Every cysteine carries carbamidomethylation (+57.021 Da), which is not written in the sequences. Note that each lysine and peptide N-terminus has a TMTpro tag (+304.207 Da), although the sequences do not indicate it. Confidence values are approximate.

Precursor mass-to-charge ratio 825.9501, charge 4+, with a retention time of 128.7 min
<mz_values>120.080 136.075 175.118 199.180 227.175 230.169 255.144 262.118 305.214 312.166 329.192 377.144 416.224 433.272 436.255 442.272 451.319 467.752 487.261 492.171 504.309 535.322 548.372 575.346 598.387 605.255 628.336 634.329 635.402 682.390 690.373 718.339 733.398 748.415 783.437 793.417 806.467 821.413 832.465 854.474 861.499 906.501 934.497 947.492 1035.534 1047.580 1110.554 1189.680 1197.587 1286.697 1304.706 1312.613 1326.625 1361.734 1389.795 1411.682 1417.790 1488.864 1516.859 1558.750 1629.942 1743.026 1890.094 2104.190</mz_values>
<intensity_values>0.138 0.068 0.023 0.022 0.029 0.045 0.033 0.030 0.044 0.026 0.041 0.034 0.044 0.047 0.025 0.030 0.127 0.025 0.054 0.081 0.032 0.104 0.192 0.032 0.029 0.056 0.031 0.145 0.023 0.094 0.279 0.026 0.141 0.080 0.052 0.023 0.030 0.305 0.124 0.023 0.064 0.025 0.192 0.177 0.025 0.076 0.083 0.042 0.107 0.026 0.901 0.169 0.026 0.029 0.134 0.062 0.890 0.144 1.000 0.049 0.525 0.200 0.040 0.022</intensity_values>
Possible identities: {"HADKEDLVILFVDSYDVVFASGPR": "99%"}
Modified residues: only the fixed ones; Elemental formula: C139[13C]14H236N32[15N]4O44; Calculated monoisotopic mass: 3299.7687 Da; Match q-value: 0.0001; Order taken from the database: A2-D3, K4-E5, G22-P23
Fragment assignments: 120.08 -> F immonium, 136.08 -> Y immonium, 175.12 -> y1+, 199.18 -> int IL-CO, 227.18 -> int IL, 255.14 -> y2-NH3+, 305.21 -> cleaved tag, 312.17 -> y3-NH3+, 329.19 -> y3+, 416.22 -> y4+, 442.27 -> b1+, 487.26 -> y5+, 628.34 -> b3+, 634.33 -> y6+, 733.40 -> y7+, 748.42 -> int ADKE, 806.47 -> b9-H2O++, 832.47 -> y8+, 947.49 -> y9+, 1110.55 -> y10+, 1189.68 -> b5+, 1197.59 -> y11+, 1286.70 -> b6-H2O+, 1304.71 -> b6+, 1312.61 -> y12+, 1389.80 -> a7+, 1411.68 -> y13+, 1417.79 -> b7+, 1488.86 -> a8+, 1516.86 -> b8+, 1558.75 -> y14+, 1629.94 -> b9+, 1743.03 -> b10+, 1890.09 -> b11+, 2104.19 -> b13+

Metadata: The biological source of the sample is Mus musculus. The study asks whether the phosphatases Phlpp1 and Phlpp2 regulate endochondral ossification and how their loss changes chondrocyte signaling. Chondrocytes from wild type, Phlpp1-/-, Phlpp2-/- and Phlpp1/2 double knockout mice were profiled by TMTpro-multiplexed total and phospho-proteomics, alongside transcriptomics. Experimental condition: material: chondrocytes; extract: total protein (unenriched); fraction: 10. Proteins were subjected to digestion with trypsin. The mass spectrometer was Orbitrap Fusion Lumos.